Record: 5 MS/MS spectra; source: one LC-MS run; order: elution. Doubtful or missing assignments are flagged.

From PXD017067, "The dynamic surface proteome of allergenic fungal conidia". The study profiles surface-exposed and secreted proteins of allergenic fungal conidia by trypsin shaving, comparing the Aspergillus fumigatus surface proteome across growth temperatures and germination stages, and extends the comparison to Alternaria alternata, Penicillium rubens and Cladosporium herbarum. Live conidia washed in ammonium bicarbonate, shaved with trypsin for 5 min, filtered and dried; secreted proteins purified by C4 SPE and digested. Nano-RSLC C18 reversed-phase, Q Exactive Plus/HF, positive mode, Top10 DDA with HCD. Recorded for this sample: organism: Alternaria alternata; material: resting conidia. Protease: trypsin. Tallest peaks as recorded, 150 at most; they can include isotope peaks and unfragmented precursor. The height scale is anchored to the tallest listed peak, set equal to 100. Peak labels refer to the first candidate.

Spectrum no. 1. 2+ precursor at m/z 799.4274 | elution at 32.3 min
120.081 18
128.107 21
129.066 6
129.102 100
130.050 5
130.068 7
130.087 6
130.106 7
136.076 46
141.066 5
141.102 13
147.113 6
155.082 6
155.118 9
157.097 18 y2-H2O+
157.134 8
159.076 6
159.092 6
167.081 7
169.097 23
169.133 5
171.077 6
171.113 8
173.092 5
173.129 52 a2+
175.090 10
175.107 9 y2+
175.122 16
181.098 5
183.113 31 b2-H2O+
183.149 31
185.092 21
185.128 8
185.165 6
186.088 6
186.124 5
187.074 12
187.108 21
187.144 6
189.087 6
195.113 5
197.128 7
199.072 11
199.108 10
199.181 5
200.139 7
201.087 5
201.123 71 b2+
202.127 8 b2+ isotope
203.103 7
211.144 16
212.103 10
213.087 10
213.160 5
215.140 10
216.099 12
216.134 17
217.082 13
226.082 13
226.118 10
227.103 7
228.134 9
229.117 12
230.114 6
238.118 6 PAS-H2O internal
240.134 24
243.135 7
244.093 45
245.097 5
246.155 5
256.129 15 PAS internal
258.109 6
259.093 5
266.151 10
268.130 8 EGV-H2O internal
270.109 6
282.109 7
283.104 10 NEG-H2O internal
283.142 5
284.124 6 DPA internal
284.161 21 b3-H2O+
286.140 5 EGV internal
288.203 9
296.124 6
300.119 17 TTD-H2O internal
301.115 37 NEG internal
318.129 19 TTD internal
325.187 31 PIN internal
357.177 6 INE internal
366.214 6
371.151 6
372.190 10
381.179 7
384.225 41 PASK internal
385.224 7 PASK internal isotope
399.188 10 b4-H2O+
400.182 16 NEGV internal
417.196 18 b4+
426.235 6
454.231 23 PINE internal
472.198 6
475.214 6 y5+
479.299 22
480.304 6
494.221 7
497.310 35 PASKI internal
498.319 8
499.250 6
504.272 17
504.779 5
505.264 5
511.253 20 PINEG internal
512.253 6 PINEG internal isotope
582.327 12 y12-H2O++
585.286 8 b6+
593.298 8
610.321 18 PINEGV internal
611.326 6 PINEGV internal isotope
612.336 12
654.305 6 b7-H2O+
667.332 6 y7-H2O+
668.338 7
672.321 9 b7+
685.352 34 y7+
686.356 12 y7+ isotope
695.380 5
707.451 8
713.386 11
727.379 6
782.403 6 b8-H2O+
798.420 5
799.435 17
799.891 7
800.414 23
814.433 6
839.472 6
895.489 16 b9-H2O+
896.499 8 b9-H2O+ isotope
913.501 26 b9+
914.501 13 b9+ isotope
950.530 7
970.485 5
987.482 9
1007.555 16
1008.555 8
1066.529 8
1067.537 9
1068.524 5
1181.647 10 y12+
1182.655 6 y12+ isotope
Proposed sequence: VTTDPASKIPINEGVG, 75%
Neutral mass: 1596.840 Da

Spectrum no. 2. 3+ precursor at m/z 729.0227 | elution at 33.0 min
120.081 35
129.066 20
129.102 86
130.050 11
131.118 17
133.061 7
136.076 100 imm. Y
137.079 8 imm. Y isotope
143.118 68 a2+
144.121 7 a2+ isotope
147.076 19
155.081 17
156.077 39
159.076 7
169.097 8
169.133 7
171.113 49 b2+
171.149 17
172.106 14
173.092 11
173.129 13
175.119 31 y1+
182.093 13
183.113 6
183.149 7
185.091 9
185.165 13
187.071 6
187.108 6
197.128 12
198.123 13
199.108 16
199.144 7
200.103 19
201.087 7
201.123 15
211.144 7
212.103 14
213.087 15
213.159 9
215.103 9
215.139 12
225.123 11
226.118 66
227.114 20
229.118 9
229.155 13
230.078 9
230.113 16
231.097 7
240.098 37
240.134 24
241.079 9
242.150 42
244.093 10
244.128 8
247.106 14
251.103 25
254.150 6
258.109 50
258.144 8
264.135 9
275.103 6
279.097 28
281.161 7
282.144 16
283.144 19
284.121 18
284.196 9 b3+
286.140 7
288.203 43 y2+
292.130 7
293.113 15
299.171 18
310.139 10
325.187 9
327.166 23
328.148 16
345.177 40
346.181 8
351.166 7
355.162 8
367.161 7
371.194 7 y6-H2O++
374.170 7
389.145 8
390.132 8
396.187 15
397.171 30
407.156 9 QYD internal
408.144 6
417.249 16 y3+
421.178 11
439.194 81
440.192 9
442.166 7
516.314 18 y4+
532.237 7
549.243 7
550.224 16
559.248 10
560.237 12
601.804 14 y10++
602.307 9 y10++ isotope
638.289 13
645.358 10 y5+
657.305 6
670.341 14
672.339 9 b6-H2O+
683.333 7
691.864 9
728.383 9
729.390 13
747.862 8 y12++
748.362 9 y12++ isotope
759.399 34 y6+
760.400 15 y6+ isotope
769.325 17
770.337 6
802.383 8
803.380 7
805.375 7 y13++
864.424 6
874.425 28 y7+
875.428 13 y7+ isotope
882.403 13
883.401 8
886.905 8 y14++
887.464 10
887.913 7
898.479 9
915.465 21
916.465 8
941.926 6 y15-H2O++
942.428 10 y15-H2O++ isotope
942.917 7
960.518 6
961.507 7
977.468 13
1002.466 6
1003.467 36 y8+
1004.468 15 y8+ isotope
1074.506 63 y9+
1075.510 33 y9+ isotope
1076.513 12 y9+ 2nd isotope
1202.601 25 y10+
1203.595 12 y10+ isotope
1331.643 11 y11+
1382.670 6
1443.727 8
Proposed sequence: AVIQYDYEKAEDNEVELR picked at isotope +1, 99%
Modifications: none; Molecular formula: C95H146N24O35; Calculated monoisotopic mass: 2183.0382 Da; Protein: Actin binding protein (AA0117_g3020, A0A177D5F6); Neutral mass: 2184.046 Da (M+1 peak); Residues whose order the peaks leave open: A1-V2

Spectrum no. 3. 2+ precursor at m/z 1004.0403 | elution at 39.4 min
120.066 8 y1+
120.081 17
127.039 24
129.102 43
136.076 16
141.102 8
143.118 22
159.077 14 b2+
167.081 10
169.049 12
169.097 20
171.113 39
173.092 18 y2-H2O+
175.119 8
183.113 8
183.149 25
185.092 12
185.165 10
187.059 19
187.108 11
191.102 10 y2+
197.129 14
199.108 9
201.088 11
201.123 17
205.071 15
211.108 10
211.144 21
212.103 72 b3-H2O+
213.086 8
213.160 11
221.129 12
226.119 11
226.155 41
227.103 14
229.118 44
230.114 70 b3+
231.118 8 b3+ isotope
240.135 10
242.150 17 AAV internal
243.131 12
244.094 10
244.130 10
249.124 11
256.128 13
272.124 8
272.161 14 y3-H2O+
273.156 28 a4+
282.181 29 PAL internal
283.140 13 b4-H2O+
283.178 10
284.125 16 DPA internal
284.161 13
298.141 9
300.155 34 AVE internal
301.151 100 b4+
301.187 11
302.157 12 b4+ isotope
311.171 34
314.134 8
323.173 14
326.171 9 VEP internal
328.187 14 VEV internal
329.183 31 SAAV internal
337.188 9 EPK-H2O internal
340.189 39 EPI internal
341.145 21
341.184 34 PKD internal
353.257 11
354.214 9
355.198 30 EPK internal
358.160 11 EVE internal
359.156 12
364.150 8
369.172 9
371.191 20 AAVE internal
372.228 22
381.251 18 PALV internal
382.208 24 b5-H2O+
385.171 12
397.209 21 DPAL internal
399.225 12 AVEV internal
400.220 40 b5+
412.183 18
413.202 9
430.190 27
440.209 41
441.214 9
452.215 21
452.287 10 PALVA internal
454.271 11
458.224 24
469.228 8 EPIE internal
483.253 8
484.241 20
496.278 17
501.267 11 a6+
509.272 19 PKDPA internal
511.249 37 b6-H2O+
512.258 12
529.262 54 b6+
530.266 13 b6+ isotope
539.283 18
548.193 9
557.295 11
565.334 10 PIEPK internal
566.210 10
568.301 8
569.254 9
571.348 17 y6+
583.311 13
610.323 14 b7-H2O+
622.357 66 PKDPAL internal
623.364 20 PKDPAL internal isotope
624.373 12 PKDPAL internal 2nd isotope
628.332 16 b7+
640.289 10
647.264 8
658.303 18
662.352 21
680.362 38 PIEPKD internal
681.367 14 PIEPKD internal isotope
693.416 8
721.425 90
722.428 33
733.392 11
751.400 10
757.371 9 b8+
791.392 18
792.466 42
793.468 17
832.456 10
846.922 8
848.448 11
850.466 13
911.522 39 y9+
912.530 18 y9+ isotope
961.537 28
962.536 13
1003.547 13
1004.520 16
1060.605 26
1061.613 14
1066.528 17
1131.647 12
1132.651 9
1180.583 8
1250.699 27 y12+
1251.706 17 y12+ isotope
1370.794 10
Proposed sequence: ASAAVEVEPIEPKDPALVAT, 90%
Modifications: none; Molecular formula: C89H147N21O31; Calculated monoisotopic mass: 2006.0572 Da; Protein: Glycogen [starch] synthase (AA0117_g2488, A0A177DSF4); Neutral mass: 2006.066 Da; Residues whose order the peaks leave open: A1-S2, P9-E11, P12-D14, P15-V18

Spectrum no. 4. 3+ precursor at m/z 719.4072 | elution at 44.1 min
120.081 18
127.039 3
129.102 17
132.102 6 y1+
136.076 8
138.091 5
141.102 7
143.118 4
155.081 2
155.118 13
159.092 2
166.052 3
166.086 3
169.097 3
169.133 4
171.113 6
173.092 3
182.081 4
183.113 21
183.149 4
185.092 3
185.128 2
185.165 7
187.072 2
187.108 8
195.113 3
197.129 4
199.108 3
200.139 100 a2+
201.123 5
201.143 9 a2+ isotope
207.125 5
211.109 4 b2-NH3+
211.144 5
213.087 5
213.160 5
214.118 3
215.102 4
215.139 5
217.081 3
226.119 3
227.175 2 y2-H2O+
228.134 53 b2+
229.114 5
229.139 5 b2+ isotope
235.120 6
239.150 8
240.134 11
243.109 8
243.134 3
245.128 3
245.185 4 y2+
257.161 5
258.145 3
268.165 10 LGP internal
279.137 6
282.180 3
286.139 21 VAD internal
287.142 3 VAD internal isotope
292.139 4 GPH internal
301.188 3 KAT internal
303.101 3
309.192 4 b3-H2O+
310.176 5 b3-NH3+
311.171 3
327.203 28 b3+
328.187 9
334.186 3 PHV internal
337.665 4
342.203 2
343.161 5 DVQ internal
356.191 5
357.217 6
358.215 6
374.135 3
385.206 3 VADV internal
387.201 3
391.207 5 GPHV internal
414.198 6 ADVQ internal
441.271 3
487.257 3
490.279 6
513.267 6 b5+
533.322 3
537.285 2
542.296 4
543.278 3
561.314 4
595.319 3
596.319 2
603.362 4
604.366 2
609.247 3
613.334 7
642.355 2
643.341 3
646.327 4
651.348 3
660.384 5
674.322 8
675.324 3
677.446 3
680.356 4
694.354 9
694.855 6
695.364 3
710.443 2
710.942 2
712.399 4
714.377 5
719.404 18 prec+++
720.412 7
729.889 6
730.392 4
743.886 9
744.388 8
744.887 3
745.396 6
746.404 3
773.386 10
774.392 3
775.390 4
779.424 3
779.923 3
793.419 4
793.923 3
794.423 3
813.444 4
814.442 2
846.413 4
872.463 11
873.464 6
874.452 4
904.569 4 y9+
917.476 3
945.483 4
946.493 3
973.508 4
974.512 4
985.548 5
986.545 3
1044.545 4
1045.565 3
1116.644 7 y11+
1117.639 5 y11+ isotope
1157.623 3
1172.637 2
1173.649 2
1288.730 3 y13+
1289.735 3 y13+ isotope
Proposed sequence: NLVADVQKATPDGLGPHVVIL, 80%
Neutral mass: 2155.200 Da

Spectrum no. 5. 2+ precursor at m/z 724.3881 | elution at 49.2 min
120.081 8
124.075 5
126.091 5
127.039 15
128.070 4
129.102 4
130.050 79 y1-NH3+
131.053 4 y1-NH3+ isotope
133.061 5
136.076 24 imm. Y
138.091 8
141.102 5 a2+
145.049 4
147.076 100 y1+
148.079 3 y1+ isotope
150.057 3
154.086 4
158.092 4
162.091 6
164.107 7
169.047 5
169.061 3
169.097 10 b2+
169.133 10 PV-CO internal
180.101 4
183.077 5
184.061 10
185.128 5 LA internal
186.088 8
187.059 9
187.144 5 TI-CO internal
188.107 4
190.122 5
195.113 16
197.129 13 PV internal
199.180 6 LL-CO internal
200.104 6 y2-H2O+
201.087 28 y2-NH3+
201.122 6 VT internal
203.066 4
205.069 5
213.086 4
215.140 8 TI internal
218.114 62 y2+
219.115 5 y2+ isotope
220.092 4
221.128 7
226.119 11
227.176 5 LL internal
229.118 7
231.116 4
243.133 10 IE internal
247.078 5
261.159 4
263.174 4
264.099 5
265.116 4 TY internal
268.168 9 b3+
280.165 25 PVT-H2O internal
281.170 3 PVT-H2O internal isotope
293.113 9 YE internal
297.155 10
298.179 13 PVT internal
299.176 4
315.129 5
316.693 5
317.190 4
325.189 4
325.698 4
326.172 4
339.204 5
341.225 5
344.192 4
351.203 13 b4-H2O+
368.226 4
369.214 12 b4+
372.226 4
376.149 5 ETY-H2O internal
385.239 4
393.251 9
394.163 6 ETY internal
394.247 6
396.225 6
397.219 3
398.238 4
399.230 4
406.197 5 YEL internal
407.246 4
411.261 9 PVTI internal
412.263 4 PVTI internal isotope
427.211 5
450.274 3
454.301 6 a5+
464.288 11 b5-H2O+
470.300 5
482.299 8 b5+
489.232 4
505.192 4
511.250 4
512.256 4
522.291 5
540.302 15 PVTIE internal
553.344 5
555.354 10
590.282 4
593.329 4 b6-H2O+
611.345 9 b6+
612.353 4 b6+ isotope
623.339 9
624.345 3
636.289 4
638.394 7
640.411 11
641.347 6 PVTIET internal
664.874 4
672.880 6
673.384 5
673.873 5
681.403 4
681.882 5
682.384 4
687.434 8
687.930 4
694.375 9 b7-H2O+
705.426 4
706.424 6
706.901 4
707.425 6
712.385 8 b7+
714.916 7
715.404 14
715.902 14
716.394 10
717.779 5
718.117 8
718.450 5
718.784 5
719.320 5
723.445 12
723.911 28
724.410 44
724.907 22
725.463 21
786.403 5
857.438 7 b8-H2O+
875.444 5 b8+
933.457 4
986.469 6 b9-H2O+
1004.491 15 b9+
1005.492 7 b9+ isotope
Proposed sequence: APVTIETYELLAQ, 99%
Modifications: none; Molecular formula: C66H106N14O22; Calculated monoisotopic mass: 1446.7606 Da; Neutral mass: 1446.762 Da; Residues whose order the peaks leave open: A1-P2